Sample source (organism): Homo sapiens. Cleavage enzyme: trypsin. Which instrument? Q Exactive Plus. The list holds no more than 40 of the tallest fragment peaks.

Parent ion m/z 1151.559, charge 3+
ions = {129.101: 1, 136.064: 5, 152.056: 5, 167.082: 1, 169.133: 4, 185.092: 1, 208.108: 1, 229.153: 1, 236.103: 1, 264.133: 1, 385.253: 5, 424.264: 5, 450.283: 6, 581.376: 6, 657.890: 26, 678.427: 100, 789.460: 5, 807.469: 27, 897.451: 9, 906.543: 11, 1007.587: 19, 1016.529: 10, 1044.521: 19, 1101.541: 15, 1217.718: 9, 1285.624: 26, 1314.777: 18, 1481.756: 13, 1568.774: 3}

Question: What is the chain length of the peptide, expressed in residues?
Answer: Residue count: 33.

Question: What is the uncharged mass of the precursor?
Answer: It comes to 3451.655 Da, via (m/z − 1.00728) × 3.

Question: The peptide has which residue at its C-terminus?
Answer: Leucine or isoleucine, i.e. L/I.

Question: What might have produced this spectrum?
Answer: RGPLSQNGSFGPSPVSGGEC(+57.02)S(+79.97)PPLTVEPPVRPL
ID confidence: 90%
Could also be: RGPLSQNGSFGPSPVS(+79.97)GGEC(+57.02)SPPLTVEPPVRPL (prob. 5%)

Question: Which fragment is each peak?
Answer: int PS-H2O (167.082); int PS (185.092); y2+ (229.153); y3+ (385.253); b4+ (424.264); int PPVR (450.283); y5+ (581.376); y12++ (657.890); y6+ (678.427); y7-H2O+ (789.460); y7+ (807.469); b9+ (897.451); y8+ (906.543); y9+ (1007.587); a10+ (1016.529); b10+ (1044.521); b11+ (1101.541); y11+ (1217.718); b13+ (1285.624); y12+ (1314.777); b15+ (1481.756); b16+ (1568.774)

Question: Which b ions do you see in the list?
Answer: b4, b9, b10, b11, b13, b15 and b16.

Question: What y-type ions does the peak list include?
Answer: y2, y3, y5, y6, y7, y8, y9, y11 and y12.

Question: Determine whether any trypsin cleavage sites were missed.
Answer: The peptide has 1, after R1.